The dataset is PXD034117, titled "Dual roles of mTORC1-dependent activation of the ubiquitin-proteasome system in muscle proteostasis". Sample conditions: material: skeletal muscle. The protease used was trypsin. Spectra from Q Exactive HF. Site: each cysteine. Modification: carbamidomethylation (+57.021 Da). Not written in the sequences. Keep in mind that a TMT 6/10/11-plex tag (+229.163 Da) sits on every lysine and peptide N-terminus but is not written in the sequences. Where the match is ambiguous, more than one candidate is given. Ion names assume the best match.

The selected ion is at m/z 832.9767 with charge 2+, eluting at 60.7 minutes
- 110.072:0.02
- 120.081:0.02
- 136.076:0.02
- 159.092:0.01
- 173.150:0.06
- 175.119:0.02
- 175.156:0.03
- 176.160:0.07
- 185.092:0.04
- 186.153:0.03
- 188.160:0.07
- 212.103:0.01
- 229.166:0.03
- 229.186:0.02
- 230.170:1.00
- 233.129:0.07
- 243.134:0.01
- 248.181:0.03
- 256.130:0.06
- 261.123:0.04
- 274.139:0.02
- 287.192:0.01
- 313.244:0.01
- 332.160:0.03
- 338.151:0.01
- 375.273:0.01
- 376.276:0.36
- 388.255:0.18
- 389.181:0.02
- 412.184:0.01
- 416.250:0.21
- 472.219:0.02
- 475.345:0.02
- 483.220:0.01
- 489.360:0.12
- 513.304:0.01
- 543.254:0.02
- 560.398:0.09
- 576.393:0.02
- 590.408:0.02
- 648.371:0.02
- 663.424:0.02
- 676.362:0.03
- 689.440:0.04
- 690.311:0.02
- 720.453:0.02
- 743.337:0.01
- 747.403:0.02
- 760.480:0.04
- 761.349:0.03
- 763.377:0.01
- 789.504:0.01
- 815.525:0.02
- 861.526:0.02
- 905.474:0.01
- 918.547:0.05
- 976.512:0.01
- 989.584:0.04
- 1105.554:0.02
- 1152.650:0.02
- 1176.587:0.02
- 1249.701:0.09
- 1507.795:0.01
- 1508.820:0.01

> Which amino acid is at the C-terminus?
Lysine (K).

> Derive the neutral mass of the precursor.
1663.939 Da, found by subtracting 1.00728 from the m/z and multiplying the difference by 2.

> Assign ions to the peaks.
y1 +K 376.276
y2 +I 489.360
y3 +A 560.398
y4 +E 689.440
y5 +A 760.480
y6 +T 861.526
y7 +G 918.547
y8 +A 989.584
y9 +Y 1152.650
y10 +P 1249.701
b1 +W 416.250
b2 +P 513.304
b3 +Y 676.362
b4 +A 747.403
b6 +GT 905.474
b7 +A 976.512
b8 +E 1105.554
b9 +A 1176.587
a1 388.255
a3 648.371
PY-CO internal 233.129
PY internal 261.123
PYA internal 332.160
PYAG internal 389.181
immonium Y 136.076
immonium W 159.092
tag ion 230.170

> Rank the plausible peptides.
WPYAGTAEAIK
Confidence in the match: high

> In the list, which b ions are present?
b1, b2, b3, b4, b6, b7, b8 and b9.

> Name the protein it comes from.
Glutamine amidotransferase-like class 1 domain-containing protein 3, mitochondrial (Gatd3, Q9D172), residues 202 to 212; it is shared, with other genes numbering 1.